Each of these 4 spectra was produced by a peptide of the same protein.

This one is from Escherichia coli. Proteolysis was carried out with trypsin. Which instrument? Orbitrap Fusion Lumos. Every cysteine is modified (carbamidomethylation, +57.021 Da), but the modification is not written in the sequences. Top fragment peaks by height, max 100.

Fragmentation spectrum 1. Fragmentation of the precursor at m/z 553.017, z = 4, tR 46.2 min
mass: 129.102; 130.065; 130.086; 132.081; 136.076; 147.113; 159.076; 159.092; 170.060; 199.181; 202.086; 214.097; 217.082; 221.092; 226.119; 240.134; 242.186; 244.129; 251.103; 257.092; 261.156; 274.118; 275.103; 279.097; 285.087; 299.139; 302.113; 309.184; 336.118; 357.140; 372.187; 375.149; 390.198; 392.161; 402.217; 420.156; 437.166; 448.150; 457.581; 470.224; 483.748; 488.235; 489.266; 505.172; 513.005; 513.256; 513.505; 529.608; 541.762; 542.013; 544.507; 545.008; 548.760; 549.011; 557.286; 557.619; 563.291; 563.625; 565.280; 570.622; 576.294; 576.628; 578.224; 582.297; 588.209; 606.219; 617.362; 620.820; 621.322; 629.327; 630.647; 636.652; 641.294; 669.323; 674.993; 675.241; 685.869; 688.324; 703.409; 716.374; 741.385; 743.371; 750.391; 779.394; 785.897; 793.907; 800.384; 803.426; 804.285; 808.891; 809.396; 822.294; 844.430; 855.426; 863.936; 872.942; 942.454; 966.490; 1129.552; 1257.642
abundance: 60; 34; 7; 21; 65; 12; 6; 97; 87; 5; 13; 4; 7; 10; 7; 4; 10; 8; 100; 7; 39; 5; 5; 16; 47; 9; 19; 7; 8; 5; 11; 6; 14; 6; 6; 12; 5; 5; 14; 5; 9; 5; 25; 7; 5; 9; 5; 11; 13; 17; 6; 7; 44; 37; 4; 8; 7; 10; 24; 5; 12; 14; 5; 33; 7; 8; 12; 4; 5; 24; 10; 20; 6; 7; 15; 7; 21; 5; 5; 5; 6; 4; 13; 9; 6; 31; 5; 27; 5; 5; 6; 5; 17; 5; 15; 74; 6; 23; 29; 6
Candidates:
1. WDYGTSELKYYGEKVENK - firm, 99%
Fragment ions: y1 at 147.113, y2 at 261.156, y3 at 390.198, y4 at 489.266, y5 at 617.362, y5^2 at 309.184, y7 at 803.426, y7^2 at 402.217, y8 at 966.490, y8^2 at 483.748, y9 at 1129.552, y9^2 at 565.280, y10 at 1257.642, y10^2 at 629.327, y11^2 at 685.869, y11^3 at 457.581, y12^2 at 750.391, y13^2 at 793.907, y13^3 at 529.608, y14^2 at 844.430, y14^3 at 563.291, y15^2 at 872.942, y15^3 at 582.297, y16^3 at 636.652, y17^3 at 674.993, b2 at 302.113, b17^3 at 688.324, y1-H2O at 129.102, y1-NH3 at 130.086, y2-NH3 at 244.129, y3-H2O at 372.187, y10-NH3^2 at 620.820, y12-H2O^2 at 741.385, y15-H2O^2 at 863.936, a2 at 274.118, precursor-NH3^4 at 548.760, internal GT at 159.076, internal SE at 217.082, internal YG at 221.092, internal LK at 242.186, internal DY-CO at 251.103, internal DY at 279.097, internal DYG at 336.118, internal GTSE at 375.149, internal DYGT at 437.166, immonium Y at 136.076, immonium W at 159.092, precursor-NH3^4 isotope at 549.011, y14^3 isotope at 563.625, y10-NH3^2 isotope at 621.322

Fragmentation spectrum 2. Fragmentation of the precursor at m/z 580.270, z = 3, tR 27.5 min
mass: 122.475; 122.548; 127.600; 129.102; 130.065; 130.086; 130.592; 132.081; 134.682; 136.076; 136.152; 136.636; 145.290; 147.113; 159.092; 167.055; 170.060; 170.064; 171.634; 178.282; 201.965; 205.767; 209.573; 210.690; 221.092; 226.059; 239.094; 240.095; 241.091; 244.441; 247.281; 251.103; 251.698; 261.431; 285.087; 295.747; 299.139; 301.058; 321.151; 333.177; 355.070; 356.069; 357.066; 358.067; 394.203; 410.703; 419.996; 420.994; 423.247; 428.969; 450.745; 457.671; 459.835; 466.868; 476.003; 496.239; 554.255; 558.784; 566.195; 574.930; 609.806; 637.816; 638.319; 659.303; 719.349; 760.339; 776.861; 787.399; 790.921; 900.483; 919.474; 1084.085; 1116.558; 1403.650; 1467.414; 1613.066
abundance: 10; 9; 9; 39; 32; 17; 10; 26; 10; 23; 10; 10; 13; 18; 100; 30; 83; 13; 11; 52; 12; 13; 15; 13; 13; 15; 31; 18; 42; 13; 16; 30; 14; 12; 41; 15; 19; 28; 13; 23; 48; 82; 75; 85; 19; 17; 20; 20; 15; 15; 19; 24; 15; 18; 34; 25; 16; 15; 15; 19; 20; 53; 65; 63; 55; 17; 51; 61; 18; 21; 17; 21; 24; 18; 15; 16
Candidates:
1. WDYGTSELKYYGEK - firm, 99%
Fragment ions: y1 at 147.113, y3 at 333.177, y4 at 496.239, y5 at 659.303, y6 at 787.399, y6^2 at 394.203, y7 at 900.483, y7^2 at 450.745, y9 at 1116.558, y9^2 at 558.784, y11^2 at 637.816, y12^2 at 719.349, y13^2 at 776.861, y1-H2O at 129.102, y1-NH3 at 130.086, y5-H2O^2 at 321.151, immonium Y at 136.076, immonium W at 159.092, y11^2 isotope at 638.319

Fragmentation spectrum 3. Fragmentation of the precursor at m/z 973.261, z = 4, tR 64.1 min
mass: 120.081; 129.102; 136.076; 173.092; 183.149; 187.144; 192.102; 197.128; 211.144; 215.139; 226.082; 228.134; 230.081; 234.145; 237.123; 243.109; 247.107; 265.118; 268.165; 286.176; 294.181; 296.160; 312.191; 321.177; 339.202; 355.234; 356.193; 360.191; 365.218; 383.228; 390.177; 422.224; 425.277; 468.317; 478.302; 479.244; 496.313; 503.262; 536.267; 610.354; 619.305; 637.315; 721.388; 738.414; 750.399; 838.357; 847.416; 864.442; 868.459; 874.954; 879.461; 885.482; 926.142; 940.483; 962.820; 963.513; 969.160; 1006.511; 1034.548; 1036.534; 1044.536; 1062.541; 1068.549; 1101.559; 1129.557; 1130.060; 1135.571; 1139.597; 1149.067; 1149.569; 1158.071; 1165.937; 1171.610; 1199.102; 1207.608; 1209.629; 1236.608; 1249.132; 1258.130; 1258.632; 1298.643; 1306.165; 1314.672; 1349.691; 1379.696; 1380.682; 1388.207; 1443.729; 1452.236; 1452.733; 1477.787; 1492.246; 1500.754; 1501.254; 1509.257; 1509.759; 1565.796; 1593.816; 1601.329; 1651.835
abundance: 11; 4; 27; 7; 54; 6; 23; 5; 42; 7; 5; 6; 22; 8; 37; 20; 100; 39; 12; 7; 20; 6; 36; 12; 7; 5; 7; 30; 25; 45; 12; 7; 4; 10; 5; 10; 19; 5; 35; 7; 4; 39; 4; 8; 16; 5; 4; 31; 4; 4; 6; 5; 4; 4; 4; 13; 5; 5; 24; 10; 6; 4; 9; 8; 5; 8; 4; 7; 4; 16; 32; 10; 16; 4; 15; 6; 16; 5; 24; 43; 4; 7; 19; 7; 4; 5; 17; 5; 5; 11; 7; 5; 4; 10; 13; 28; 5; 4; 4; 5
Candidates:
1. YTLPLTAINQFLTVGGEWRHDKLSDAVNLTGGTSSK - firm, 99%
Fragment ions: y2 at 234.145, y3 at 321.177, y4 at 422.224, y5 at 479.244, y6 at 536.267, y7 at 637.315, y8 at 750.399, y9 at 864.442, y10 at 963.513, y11 at 1034.548, y12 at 1149.569, y13 at 1236.608, y14 at 1349.691, y15 at 1477.787, y19^2 at 1036.534, y21^2 at 1129.557, y22^2 at 1158.071, y23^2 at 1207.608, y24^2 at 1258.130, y25^2 at 1314.672, y26^2 at 1388.207, y27^2 at 1452.236, y28^2 at 1509.257, y28^3 at 1006.511, y29^2 at 1565.796, y30^2 at 1601.329, y31^2 at 1651.835, y31^3 at 1101.559, y33^3 at 1171.610, b2 at 265.118, b23^3 at 885.482, y1-H2O at 129.102, y7-H2O at 619.305, y9-NH3 at 847.416, y22-H2O^2 at 1149.067, y23-NH3^2 at 1199.102, y24-H2O^2 at 1249.132, y25-NH3^2 at 1306.165, y26-NH3^2 at 1379.696, y27-NH3^2 at 1443.729, y28-NH3^2 at 1500.754, b2-H2O at 247.107, b3-H2O at 360.191, a2 at 237.123, internal TA at 173.092, internal LP-CO at 183.149, internal TL-CO at 187.144, internal TL-H2O at 197.128, internal LP at 211.144, internal TL at 215.139, internal IN at 228.134, internal NQ at 243.109, internal LTA-H2O at 268.165, internal LTA at 286.176, internal TLP-H2O at 294.181, internal TLP at 312.191, internal INQ at 356.193, internal PLTA at 383.228, internal NQF at 390.177, internal TLPL at 425.277, internal PLTAI at 496.313, internal INQF at 503.262, internal PLTAIN at 610.354, immonium F at 120.081, immonium Y at 136.076, y21^2 isotope at 1130.060, y24^2 isotope at 1258.632, y27^2 isotope at 1452.733, y28-NH3^2 isotope at 1501.254, y28^2 isotope at 1509.759

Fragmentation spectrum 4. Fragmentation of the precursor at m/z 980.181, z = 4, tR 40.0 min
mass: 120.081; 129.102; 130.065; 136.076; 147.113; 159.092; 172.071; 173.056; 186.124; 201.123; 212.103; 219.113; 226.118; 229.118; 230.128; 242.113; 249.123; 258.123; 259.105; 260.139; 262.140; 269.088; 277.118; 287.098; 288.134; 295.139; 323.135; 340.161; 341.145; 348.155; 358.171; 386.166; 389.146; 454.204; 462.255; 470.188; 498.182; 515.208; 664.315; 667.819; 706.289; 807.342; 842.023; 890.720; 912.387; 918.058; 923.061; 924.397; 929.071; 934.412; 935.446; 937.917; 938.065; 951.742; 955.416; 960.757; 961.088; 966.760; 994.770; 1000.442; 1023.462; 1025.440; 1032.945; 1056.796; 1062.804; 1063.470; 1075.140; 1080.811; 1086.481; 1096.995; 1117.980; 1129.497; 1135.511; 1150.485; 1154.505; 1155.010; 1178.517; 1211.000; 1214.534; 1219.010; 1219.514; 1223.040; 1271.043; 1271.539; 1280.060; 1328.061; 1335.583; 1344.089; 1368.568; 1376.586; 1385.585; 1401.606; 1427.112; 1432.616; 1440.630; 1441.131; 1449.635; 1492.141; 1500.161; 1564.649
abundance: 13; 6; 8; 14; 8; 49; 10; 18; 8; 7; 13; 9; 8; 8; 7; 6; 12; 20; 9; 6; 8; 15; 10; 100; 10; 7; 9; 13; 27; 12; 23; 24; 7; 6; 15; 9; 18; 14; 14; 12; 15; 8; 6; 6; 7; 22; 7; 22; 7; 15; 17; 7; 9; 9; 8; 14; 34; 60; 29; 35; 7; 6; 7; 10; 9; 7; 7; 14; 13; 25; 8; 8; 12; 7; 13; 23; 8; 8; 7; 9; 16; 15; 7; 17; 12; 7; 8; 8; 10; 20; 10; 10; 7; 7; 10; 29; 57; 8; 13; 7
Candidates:
1. DGNVEFAWTPNQNHDFTAGYGFDRQDRDSDSLDK - firm, 99%
Fragment ions: y1 at 147.113, y2 at 262.140, y4 at 462.255, y6 at 664.315, y8 at 935.446, y10 at 1178.517, y11^2 at 667.819, y18^2 at 1023.462, y19^2 at 1096.995, y20^2 at 1154.505, y21^2 at 1223.040, y22^2 at 1280.060, y23^2 at 1344.089, y24^3 at 934.412, y25^3 at 966.760, y26^2 at 1500.161, y26^3 at 1000.442, b2 at 173.056, b3 at 287.098, b4 at 386.166, b5 at 515.208, b26^2 at 1492.141, y1-H2O at 129.102, y12-NH3 at 1432.616, y22-H2O^2 at 1271.043, y22-NH3^2 at 1271.539, y23-NH3^2 at 1335.583, y25-H2O^2 at 1440.630, y25-NH3^2 at 1441.131, b3-H2O at 269.088, b5-NH3 at 498.182, a3 at 259.105, a4 at 358.171, internal GN at 172.071, internal SL at 201.123, internal PN at 212.103, internal FA at 219.113, internal VE at 229.118, internal AW-CO at 230.128, internal FT at 249.123, internal AW at 258.123, internal WT-CO at 260.139, internal EF at 277.118, internal WT at 288.134, internal PNQ at 340.161, internal EFA at 348.155, internal PNQN at 454.204, internal PNQNHD at 706.289, immonium F at 120.081, immonium Y at 136.076, immonium W at 159.092, y20^2 isotope at 1155.010

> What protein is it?
Colicin I receptor (cirA, P17315).

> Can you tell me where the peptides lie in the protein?
DGNVEFAWTPNQNHDFTAGYGFDRQDRDSDSLDK (236-269), WDYGTSELKYYGEK (285-298), WDYGTSELKYYGEKVENK (285-302), YTLPLTAINQFLTVGGEWRHDKLSDAVNLTGGTSSK (321-356).

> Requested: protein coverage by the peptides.
They account for 88 of the protein's 663 residues (13%).